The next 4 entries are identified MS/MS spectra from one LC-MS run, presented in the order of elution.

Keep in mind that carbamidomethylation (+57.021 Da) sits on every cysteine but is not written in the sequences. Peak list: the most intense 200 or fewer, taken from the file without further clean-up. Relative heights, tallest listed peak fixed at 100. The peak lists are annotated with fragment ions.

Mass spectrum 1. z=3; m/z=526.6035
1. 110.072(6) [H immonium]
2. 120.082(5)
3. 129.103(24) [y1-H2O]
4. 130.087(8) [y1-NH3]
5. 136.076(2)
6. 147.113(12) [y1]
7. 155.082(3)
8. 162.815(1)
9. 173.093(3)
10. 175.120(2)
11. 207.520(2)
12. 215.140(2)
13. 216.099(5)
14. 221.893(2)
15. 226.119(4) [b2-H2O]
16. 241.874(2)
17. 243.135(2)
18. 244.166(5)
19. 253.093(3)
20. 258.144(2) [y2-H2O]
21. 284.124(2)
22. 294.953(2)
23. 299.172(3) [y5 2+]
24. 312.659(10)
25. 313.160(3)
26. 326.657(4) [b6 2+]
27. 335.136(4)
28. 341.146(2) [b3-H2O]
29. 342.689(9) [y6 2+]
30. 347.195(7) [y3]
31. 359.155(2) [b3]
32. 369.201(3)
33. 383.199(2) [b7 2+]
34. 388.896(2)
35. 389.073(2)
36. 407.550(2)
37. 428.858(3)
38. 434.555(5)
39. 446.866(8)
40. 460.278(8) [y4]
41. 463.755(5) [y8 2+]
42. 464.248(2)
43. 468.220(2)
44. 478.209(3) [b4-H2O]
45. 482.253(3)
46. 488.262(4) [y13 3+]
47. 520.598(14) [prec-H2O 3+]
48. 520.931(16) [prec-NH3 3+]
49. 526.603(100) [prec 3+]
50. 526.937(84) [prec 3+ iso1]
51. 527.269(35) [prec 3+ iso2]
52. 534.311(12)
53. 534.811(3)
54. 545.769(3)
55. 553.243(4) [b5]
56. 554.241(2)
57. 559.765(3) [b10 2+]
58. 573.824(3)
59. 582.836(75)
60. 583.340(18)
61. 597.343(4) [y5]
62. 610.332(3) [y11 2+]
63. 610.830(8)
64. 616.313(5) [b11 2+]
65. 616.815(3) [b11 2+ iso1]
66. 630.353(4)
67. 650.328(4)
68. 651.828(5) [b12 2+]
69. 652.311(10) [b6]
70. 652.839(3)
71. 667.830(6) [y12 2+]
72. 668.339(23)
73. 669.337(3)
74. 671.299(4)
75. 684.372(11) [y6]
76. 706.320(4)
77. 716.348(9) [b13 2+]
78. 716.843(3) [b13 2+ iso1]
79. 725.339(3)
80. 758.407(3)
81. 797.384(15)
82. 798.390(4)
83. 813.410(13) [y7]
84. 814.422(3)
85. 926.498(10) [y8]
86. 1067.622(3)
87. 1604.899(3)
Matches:
- DKDHGVLESHLAEK - confident, 99%
Error: +2.6 ppm
Species: Homo sapiens

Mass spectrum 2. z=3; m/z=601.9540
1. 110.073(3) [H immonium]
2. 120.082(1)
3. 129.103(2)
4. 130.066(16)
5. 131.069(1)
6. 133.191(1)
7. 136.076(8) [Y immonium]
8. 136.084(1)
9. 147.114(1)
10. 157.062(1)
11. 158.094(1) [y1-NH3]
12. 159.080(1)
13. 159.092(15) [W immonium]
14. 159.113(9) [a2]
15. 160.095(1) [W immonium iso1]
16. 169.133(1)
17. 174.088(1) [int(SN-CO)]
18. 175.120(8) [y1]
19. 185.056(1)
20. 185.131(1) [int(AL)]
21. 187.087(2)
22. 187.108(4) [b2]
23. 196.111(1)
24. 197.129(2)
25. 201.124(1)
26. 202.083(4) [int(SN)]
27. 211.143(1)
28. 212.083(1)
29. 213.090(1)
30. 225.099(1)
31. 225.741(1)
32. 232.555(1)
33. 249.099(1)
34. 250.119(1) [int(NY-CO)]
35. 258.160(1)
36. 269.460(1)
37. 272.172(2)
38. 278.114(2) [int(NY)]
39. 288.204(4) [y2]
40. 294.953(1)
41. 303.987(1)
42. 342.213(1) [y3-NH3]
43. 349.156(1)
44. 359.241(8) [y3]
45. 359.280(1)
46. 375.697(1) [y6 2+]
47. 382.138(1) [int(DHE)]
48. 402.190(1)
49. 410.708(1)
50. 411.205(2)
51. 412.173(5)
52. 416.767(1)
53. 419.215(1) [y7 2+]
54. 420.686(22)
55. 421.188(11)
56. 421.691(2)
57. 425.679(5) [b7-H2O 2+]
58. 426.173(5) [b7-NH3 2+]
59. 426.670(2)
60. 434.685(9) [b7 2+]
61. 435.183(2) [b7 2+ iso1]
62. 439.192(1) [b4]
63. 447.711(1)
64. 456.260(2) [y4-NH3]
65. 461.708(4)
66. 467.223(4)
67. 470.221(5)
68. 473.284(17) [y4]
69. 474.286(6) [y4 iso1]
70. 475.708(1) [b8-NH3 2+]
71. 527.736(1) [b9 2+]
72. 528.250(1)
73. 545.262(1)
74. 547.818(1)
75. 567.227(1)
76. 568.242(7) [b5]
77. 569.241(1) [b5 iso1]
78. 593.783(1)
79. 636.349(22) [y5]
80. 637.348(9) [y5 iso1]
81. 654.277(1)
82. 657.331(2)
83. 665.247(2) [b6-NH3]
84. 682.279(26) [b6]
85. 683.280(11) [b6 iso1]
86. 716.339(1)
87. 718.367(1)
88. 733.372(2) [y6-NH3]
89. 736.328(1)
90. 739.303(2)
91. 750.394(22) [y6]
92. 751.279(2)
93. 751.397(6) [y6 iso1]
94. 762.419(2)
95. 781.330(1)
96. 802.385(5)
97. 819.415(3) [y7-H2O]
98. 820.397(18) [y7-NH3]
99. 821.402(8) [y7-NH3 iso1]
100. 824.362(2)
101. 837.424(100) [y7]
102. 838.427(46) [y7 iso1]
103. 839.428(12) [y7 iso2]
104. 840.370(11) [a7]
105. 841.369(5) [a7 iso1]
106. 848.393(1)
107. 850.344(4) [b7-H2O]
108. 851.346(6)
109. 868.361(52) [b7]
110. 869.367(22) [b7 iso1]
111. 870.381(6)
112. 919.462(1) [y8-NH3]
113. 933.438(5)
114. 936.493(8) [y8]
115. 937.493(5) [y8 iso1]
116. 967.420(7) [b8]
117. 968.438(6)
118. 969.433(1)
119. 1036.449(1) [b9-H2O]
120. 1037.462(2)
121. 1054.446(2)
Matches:
- SVDHENWVSNYNALR - confident, 99%
Error: +3.6 ppm
Species: Homo sapiens

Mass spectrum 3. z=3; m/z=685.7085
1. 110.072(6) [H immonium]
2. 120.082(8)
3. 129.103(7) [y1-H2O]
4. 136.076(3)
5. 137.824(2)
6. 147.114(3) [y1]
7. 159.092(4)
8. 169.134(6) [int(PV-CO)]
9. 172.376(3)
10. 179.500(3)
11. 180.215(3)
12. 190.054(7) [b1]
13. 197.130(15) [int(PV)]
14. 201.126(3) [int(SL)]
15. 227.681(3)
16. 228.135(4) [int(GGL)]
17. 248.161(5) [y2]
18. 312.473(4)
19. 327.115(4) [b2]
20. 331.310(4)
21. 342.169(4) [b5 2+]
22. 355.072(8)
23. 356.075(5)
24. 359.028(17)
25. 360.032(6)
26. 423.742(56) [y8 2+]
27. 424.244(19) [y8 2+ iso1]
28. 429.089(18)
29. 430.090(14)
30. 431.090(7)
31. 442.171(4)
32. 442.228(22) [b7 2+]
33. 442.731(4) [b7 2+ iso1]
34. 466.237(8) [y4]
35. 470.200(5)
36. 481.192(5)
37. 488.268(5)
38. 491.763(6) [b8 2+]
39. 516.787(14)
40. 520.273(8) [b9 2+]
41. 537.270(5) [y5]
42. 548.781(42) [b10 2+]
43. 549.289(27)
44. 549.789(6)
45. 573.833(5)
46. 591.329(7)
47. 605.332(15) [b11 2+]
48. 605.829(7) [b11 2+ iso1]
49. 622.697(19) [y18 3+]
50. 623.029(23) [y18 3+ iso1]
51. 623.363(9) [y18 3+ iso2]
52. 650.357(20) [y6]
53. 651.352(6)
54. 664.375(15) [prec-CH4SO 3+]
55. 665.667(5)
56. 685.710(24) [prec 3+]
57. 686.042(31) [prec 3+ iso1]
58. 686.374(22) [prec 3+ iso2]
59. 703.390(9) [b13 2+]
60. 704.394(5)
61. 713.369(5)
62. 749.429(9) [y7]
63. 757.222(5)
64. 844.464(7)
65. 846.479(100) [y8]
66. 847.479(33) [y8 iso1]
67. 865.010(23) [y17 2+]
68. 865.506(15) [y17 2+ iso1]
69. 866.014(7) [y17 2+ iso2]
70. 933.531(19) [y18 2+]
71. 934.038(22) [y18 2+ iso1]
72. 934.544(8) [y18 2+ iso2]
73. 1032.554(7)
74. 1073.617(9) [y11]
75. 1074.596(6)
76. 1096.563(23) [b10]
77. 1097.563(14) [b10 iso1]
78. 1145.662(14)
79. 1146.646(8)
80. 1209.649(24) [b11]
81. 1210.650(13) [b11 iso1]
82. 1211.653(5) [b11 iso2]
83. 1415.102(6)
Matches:
- [Acetyl]-M[Oxidation]HSLRISVGGLPVLASMTK - confident, 99%
Error: +1.0 ppm
Species: Homo sapiens

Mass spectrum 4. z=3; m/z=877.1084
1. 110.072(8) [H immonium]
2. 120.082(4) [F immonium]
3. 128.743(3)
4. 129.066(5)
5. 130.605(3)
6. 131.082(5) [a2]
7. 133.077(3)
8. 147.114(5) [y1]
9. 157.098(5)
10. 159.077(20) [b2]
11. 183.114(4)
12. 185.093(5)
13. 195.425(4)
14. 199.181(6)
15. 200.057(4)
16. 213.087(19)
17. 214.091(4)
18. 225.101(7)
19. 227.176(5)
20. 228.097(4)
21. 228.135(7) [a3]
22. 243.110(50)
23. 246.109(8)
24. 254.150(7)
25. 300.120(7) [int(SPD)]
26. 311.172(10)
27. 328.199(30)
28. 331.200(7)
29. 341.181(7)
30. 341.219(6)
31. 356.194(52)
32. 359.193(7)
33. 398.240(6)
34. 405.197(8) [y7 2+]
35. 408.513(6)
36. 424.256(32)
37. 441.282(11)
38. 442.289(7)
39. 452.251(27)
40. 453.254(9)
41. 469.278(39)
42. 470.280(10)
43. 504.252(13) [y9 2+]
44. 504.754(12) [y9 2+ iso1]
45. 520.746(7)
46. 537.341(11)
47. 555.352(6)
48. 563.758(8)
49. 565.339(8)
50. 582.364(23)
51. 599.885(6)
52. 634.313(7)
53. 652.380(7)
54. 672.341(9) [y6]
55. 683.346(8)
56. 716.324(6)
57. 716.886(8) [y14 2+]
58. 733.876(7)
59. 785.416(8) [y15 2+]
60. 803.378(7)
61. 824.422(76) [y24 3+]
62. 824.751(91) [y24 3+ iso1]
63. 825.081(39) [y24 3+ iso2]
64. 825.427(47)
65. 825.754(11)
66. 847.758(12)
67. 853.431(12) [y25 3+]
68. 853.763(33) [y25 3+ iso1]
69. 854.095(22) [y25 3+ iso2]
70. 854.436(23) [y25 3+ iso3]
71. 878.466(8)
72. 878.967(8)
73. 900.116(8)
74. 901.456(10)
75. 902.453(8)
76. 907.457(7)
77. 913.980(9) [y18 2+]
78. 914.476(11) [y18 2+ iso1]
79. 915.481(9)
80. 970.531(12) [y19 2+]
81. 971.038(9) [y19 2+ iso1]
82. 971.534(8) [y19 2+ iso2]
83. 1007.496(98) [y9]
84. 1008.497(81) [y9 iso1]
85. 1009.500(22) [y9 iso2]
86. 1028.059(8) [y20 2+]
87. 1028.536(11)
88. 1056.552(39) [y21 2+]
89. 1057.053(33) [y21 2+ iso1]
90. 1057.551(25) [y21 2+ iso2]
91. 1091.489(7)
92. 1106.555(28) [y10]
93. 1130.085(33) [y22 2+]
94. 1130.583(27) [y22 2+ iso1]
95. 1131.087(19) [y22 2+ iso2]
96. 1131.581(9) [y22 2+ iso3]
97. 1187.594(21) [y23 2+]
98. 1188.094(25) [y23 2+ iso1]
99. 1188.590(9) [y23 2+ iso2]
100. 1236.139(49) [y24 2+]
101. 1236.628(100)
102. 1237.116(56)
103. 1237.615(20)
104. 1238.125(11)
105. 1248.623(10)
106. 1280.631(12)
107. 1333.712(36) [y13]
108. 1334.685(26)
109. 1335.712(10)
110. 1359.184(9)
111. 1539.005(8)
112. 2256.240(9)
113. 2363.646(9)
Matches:
- ASPDFGDIAVSHVGAVVPTHGFSSFK - confident, 99%
Error: +2.3 ppm
Species: Homo sapiens

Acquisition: The sample was sourced from Homo sapiens. For these spectra the fragmentation method was HCD.